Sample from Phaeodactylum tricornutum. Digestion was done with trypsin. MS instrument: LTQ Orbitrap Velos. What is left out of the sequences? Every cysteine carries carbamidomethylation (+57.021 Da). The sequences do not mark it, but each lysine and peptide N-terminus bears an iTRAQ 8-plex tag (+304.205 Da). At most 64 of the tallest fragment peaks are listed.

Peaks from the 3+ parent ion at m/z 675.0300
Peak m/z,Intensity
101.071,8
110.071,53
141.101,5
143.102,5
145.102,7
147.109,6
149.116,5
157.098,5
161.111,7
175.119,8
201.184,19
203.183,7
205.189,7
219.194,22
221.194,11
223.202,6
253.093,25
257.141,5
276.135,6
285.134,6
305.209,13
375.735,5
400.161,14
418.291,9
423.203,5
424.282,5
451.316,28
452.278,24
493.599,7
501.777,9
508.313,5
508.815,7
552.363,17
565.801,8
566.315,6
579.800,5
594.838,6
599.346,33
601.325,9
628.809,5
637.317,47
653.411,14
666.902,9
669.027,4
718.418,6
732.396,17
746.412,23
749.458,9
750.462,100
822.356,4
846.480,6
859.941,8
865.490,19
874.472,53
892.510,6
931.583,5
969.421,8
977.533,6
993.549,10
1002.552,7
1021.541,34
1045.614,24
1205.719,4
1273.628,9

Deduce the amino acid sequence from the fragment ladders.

A neutral mass of 2022.068 Da follows from the precursor at m/z 675.0300 with charge 3+.

Stepping through the y ions from the C-terminus, beginning from water plus a proton (19.018):
y1 451.316: +432.298 = K(+304.21)
y2 552.363: +101.047 = T
y3 653.411: +101.048 = T
y4 750.462: +97.051 = P
y5 865.490: +115.028 = D
y6 1002.552: +137.062 = H
Step from the last y ion to MH+: 1020.52 = a gap that this step does not resolve

b-ion series, N-terminus onward, starting at 1.007 (a proton):
b1 452.278: +451.271 = F with the terminal +304.21
b2 599.346: +147.068 = F
b3 746.412: +147.066 = F
b4 874.472: +128.060 = Q
b5 1021.541: +147.069 = F
b7 1273.628: +252.087 = a gap that may be D + H (this step gives no order)

The peptide FFFQFHDPTTK is the match, with a theoretical mass of 2022.082 Da.

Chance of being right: 99%
Marked peaks: 451.316 [y1] | 552.363 [y2] | 653.411 [y3] | 750.462 [y4] | 375.735 [y4++] | 865.490 [y5] | 1002.552 [y6] | 501.777 [y6++] | 452.278 [b1] | 599.346 [b2] | 746.412 [b3] | 874.472 [b4] | 1021.541 [b5] | 579.800 [b6++] | 1273.628 [b7] | 637.317 [b7++] | 628.809 [b7-NH3++] | 424.282 [a1] | 718.418 [a3] | 846.480 [a4] | 993.549 [a5] | 669.027 [p-H2O+++] | 253.093 [int. HD] | 276.135 [int. FQ] | 285.134 [int. FH] | 400.161 [int. FHD] | 423.203 [int. FFQ] | 101.071 [imm(Q)] | 110.071 [imm(H)] | 305.209 [whole tag]